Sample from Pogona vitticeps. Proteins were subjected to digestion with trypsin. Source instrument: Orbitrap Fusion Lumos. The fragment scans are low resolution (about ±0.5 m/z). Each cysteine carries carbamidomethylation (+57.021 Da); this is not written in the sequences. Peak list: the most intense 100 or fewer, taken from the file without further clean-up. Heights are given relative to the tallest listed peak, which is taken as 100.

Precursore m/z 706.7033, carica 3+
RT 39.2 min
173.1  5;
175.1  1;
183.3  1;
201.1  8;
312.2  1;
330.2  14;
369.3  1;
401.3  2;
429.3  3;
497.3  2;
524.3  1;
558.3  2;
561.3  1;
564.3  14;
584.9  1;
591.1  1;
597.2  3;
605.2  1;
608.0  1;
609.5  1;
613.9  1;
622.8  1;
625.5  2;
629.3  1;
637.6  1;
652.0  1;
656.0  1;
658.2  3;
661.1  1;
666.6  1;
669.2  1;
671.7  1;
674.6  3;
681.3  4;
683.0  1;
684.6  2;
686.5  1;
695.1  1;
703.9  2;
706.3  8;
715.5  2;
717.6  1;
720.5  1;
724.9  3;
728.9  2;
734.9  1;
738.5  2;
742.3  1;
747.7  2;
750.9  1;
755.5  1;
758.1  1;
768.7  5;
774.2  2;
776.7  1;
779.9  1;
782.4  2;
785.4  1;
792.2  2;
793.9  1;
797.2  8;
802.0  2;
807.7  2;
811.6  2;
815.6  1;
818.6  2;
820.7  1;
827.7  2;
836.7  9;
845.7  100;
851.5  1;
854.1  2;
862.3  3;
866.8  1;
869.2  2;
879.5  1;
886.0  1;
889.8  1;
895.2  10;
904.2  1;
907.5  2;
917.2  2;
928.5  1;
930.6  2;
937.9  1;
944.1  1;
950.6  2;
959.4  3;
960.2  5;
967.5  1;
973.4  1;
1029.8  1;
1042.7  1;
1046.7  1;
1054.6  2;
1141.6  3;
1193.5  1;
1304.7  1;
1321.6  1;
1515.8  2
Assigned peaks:
- 1141.6: y10
- 681.3: y12^2
- 724.9: y13^2
- 768.7: y14^2
- 797.2: y15^2
- 845.7: y16^2
- 564.3: y16^3
- 201.1: b2
- 330.2: b3
- 429.3: b4
- 836.7: y16-H2O^2
- 173.1: a2
- 895.2: y17^2 or b18-H2O^2
Candidate peptides:
- SLEVPGSSGYSSQTIKKGHR (confidence 99%)
Modified residues: none
Calculated mass: 2117.0865 Da
Precursor error: +0.7 ppm
Matched intensity: 58%
Cleavages seen: 8 of 19
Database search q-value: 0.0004
Taxon: Pogona vitticeps
Measured neutral mass: 2117.088 Da
Residues whose order the peaks leave open: S1-L2, G9-Y10, S11-R20